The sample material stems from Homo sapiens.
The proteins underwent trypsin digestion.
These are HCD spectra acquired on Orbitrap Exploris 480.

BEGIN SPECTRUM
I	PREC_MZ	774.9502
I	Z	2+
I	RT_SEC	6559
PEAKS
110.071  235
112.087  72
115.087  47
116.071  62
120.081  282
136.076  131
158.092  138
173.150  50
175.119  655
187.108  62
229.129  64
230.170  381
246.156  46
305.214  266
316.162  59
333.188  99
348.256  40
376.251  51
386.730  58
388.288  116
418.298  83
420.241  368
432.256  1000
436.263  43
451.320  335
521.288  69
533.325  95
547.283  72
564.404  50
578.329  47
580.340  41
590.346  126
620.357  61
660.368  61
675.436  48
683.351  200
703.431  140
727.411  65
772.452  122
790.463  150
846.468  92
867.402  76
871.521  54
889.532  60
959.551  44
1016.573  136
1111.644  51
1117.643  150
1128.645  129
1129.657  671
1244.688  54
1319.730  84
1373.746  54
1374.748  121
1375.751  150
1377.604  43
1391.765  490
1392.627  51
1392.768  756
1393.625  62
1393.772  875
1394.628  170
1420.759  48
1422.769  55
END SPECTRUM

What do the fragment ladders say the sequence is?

Precursor m/z 774.9502 at 2+ works out to 1547.886 Da neutral mass.

Reading from the C-terminal end, the y series starts at water plus a proton (19.018):
y1 175.119: +156.101 = R
y2 246.156: +71.037 = A
y3 333.188: +87.032 = S
y4 432.256: +99.068 = V
y5 547.283: +115.027 = D
y6 660.368: +113.085 = L/I
y8 846.468: +186.100 = possibly S + V (order not shown)
y9 959.551: +113.083 = L/I
y10 1016.573: +57.022 = G
y11 1129.657: +113.084 = L/I
From the final y ion to the whole peptide (MH+): 419.24 = D with the terminal +304.21

b fragments, read from the N-terminus, starting with one proton (1.007):
b1 420.241: +419.234 = D with the terminal +304.21
b2 533.325: +113.084 = L/I
b3 590.346: +57.021 = G
b4 703.431: +113.085 = L/I
b5 790.463: +87.032 = S
b6 889.532: +99.069 = V
b8 1117.643: +228.111 = possibly D + L/I, or E + V, or M + P (order not shown)

This spectrum was matched to (tmtpro)-DLGLSVLDVSAR, which has a computed mass of 1547.884 Da. Telling L from I takes more than these masses.

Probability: 99%
Identified fragments: immonium R-NH3 = 112.087, y1-NH3 = 158.092, y1 = 175.119, internal SV = 187.108, y2-NH3 = 229.129, y2 = 246.156, intact tag = 305.214, y3-NH3 = 316.162, y3 = 333.188, b1 = 420.241, y4 = 432.256, b2 = 533.325, y5 = 547.283, b3 = 590.346, y6 = 660.368, a4 = 675.436, b4 = 703.431, b5-H2O = 772.452, b5 = 790.463, y8 = 846.468, b6-H2O = 871.521, b6 = 889.532, y9 = 959.551, y10 = 1016.573, y11-H2O = 1111.644, b8 = 1117.643, y11 = 1129.657